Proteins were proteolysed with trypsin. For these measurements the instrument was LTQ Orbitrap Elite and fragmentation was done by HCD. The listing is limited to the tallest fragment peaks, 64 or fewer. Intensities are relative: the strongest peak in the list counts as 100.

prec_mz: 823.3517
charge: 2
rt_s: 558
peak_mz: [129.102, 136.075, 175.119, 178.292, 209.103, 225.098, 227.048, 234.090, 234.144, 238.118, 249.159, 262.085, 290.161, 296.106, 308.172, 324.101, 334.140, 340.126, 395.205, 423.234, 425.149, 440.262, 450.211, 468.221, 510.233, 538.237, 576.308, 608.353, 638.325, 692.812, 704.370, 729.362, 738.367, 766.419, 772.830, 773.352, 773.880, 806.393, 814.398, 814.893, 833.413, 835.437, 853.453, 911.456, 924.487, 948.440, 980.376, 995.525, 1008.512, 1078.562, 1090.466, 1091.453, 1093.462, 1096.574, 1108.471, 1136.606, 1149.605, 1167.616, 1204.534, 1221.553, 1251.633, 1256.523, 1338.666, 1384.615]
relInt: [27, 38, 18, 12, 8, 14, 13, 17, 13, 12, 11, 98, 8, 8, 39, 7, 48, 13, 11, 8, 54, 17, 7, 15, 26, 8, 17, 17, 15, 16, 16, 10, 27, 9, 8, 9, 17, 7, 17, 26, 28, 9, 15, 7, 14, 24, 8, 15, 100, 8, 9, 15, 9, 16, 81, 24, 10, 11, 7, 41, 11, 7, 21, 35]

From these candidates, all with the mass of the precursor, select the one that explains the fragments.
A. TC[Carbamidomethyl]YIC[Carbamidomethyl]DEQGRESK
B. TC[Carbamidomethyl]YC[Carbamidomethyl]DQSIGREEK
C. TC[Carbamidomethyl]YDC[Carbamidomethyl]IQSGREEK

It's A: TC[Carbamidomethyl]YIC[Carbamidomethyl]DEQGRESK. Compare the matched b and y ions: 13 for A, 6 for B and 7 for C.

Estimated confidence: 99%
Fragment matches: 129.102: y1-H2O, 136.075: imm(Y), 234.090: a2, 234.144: y2, 262.085: b2, 296.106: internal-C[Carbamidomethyl]Y-CO, 324.101: internal-C[Carbamidomethyl]Y, 425.149: b3, 538.237: b4, 576.308: y5, 692.812: y11++, 704.370: y6, 772.830: y12++, 833.413: y7, 948.440: y8, 1090.466: y9-H2O, 1091.453: y9-NH3, 1108.471: y9, 1204.534: y10-NH3, 1221.553: y10, 1384.615: y11